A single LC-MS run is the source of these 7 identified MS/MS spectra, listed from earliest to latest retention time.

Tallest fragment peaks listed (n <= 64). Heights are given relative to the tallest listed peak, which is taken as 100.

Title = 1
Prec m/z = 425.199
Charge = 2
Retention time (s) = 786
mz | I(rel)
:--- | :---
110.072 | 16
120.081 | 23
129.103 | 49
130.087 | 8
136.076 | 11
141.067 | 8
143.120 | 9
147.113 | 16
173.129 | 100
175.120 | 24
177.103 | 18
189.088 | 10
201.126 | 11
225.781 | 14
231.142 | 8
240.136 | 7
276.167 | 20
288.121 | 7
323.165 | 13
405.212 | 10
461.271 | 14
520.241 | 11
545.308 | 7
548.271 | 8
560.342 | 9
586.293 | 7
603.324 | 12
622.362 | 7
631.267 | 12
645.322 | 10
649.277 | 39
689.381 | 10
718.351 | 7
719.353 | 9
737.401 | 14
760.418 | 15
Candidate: SLEDETR
Estimated confidence: highly likely
Bonds covered: 5 of 6
Stretches of unproven order: S1-L2
Ions assigned: 173.129 (a2), 175.120 (y1), 201.126 (b2), 276.167 (y2), 405.212 (y3), 520.241 (y4), 631.267 (y5-H2O), 649.277 (y5)

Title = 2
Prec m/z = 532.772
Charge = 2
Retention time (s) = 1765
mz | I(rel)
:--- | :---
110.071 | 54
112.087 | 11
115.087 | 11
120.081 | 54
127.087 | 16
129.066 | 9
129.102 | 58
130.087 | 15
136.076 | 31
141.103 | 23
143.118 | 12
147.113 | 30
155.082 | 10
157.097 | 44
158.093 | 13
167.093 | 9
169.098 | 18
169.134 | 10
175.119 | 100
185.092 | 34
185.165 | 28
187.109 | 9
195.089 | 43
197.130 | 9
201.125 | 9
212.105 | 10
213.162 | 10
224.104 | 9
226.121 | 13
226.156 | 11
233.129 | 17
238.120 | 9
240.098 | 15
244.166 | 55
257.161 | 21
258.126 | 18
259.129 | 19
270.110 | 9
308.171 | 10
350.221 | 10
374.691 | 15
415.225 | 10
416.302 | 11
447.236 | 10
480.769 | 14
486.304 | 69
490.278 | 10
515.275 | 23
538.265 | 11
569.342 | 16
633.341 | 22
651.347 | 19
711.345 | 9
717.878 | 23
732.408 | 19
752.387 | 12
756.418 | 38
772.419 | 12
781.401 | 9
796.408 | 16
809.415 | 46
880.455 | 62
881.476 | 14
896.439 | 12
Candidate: SPAGTLTFDR
Estimated confidence: highly likely
Bonds covered: 5 of 9
Stretches of unproven order: S1-P2, G4-T5, T7-D9
Ions assigned: 112.087 (R-NH3 immonium), 120.081 (F immonium), 157.097 (a2), 158.093 (y1-NH3), 175.119 (y1), 185.092 (b2), 226.121 (internal-PAG), 238.120 (b3-H2O), 538.265 (y4), 633.341 (y5-H2O), 651.347 (y5), 809.415 (y7), 880.455 (y8)

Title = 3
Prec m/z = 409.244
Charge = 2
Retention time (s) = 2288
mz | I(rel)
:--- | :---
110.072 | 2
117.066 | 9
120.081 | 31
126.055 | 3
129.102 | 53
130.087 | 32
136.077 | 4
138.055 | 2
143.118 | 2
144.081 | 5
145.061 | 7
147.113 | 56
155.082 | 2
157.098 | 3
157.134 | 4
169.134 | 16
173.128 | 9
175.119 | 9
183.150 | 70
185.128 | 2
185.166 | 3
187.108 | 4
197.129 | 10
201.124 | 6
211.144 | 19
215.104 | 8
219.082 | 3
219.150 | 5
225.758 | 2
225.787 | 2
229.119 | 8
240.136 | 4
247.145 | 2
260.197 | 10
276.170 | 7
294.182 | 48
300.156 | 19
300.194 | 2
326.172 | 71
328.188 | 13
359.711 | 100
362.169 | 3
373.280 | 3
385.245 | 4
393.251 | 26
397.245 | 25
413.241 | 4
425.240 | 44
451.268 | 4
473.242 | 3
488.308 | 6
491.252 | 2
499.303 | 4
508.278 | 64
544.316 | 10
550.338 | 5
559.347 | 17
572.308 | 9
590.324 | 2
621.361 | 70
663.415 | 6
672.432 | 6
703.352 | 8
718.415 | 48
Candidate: VPIDVFK
Estimated confidence: highly likely
Bonds covered: 6 of 6
Stretches of unproven order: none
Ions assigned: 120.081 (F immonium), 129.102 (y1-H2O), 130.087 (y1-NH3), 147.113 (y1), 169.134 (a2), 183.150 (internal-PI-CO), 187.108 (internal-DV-CO), 197.129 (b2), 201.124 (internal-ID-CO), 211.144 (internal-PI), 215.104 (internal-DV), 219.150 (internal-VF-CO), 229.119 (internal-ID), 247.145 (internal-VF), 276.170 (y2-H2O), 294.182 (y2), 326.172 (internal-PID), 328.188 (internal-IDV), 359.711 (y6++), 362.169 (internal-DVF), 393.251 (y3), 397.245 (a4), 425.240 (b4), 491.252 (y4-NH3), 508.278 (y4), 572.308 (internal-PIDVF), 621.361 (y5), 718.415 (y6)

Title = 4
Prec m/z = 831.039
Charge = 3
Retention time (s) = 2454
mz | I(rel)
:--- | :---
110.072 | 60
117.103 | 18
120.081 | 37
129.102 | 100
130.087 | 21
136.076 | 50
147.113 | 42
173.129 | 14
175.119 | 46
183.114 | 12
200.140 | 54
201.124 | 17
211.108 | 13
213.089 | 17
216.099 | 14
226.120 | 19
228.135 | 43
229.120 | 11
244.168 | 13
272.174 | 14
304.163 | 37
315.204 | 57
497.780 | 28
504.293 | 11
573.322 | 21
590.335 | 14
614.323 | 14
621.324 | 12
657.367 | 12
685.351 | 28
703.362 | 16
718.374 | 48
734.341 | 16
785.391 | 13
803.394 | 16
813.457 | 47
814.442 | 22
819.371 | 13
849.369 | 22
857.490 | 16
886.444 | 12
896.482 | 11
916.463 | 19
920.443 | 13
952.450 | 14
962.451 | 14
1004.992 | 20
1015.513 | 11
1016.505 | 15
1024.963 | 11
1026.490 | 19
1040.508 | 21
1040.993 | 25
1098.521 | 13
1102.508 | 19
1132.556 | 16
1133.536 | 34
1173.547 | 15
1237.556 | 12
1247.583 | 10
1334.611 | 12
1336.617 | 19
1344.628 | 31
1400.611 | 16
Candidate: VQQSPDYAEEPDFEAGYRDFK
Estimated confidence: highly likely
Bonds covered: 7 of 20
Stretches of unproven order: V1-Q2, Q3-S4, P5-E10, F13-A15, G16-F20
Ions assigned: 120.081 (F immonium), 129.102 (y1-H2O), 130.087 (y1-NH3), 136.076 (Y immonium), 147.113 (y1), 200.140 (a2), 211.108 (b2-NH3), 228.135 (b2), 785.391 (y6), 1024.963 (y17++), 1132.556 (y9), 1247.583 (y10), 1344.628 (y11)

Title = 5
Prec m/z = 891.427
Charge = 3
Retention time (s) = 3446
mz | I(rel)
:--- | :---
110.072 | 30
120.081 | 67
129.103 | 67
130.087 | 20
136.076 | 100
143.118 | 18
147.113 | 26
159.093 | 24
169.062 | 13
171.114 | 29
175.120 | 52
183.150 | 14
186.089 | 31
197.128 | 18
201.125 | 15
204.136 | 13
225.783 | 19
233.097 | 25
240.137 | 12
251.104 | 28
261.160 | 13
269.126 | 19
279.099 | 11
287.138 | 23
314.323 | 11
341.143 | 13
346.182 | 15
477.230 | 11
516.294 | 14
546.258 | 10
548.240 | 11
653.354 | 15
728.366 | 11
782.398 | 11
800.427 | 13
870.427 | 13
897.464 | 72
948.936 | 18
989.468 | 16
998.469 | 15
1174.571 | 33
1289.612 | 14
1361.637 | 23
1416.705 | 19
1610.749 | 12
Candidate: GQTMLFVGDLSYADNYPFHNNIR
Estimated confidence: highly likely
Bonds covered: 8 of 22
Stretches of unproven order: G1-Q2, M4-L10, S11-A13, D14-P17, N20-I22
Ions assigned: 110.072 (H immonium), 120.081 (F immonium), 136.076 (Y immonium), 169.062 (b2-NH3), 175.120 (y1), 186.089 (b2), 201.125 (internal-LS), 233.097 (internal-TM), 251.104 (internal-SY), 261.160 (internal-LF), 269.126 (b3-H2O), 287.138 (b3), 346.182 (internal-TML), 516.294 (y4), 653.354 (y5), 800.427 (y6), 989.468 (y17-NH3++), 1289.612 (y10), 1610.749 (y13)

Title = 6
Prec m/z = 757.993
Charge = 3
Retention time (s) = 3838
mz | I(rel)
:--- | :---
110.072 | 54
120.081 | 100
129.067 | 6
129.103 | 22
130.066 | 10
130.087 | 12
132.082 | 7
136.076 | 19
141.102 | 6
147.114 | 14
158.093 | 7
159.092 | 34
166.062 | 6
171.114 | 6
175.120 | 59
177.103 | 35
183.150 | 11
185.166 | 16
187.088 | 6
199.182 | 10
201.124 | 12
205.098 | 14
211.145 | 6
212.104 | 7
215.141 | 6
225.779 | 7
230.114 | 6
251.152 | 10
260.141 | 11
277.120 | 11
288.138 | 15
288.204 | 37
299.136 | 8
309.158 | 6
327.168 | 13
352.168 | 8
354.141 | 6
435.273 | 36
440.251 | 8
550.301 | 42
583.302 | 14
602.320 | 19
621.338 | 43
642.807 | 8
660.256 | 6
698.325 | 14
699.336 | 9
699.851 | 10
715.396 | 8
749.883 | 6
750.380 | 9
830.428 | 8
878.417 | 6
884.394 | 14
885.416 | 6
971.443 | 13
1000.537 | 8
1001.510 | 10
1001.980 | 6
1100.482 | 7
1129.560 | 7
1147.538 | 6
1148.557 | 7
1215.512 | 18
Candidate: TWEQDPNSVDESWDNFFR
Estimated confidence: almost certain
Bonds covered: 9 of 17
Stretches of unproven order: T1-W2, E3-D5, P6-V9, N15-F17
Ions assigned: 120.081 (F immonium), 158.093 (y1-NH3), 159.092 (W immonium), 175.120 (y1), 260.141 (a2), 288.138 (b2), 299.136 (internal-PNS), 583.302 (y4), 660.256 (b5), 698.325 (y5), 884.394 (y6), 971.443 (y7), 1100.482 (y8), 1215.512 (y9)

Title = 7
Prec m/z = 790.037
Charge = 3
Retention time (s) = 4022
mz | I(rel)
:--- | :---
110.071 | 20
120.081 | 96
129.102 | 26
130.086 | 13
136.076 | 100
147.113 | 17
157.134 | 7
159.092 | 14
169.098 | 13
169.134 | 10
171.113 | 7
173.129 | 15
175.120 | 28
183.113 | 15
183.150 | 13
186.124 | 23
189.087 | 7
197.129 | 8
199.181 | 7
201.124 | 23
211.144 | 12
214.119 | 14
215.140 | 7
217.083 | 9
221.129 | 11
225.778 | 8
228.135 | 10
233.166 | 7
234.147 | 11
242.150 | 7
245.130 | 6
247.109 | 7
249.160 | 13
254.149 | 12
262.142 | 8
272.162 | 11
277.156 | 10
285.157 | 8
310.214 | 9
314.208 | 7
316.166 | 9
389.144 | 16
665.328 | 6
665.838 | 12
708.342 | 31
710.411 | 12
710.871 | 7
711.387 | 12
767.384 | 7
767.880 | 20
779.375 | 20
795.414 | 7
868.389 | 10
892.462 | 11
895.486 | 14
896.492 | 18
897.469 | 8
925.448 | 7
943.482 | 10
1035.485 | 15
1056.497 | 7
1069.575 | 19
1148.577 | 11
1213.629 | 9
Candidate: TYQMDNKLDGFYIAPAFMDK
Estimated confidence: highly likely
Bonds covered: 5 of 19
Stretches of unproven order: T1-Y12, P15-M18
Ions assigned: 120.081 (F immonium), 129.102 (y1-H2O), 130.086 (y1-NH3), 136.076 (Y immonium), 147.113 (y1), 247.109 (b2-H2O), 262.142 (y2), 316.166 (internal-PAF), 708.342 (y6), 779.375 (y7), 892.462 (y8)

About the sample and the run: Proteins were cut into peptides with trypsin. For these spectra the fragmentation method was HCD.